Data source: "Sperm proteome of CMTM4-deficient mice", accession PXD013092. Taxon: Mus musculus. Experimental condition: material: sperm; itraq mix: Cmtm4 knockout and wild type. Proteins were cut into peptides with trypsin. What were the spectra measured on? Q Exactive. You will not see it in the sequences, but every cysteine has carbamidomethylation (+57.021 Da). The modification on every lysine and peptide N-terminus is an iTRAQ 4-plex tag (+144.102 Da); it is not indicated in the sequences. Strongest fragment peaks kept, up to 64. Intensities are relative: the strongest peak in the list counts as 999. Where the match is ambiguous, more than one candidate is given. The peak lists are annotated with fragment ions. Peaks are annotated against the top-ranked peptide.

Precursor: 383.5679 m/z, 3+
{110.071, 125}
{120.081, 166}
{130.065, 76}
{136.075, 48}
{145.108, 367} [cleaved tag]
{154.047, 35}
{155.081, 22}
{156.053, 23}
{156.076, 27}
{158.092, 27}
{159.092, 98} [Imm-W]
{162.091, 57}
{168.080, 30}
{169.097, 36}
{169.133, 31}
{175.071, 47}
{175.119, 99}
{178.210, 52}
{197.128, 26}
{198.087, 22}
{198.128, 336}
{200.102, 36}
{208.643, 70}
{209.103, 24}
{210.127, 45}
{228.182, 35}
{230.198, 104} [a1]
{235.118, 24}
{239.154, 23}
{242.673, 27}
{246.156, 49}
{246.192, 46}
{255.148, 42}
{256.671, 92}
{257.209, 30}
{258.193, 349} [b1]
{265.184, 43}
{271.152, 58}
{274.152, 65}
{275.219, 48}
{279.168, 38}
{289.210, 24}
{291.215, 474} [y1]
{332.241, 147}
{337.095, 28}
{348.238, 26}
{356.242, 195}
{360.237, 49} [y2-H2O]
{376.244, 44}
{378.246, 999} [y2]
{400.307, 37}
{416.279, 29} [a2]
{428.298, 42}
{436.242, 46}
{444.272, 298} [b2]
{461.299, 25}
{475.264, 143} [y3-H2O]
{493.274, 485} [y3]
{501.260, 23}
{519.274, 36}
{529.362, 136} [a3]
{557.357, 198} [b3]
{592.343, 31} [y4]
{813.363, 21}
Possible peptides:
* IWLVDSK - 99%
Chemical formula: C49[13C]6H89N11[15N]2O13 | Share of listed intensity explained: 58% | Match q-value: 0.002 | Source protein: NADP-dependent malic enzyme (Me1, P06801) | Location: 331-337 | Order not shown by the fragments: none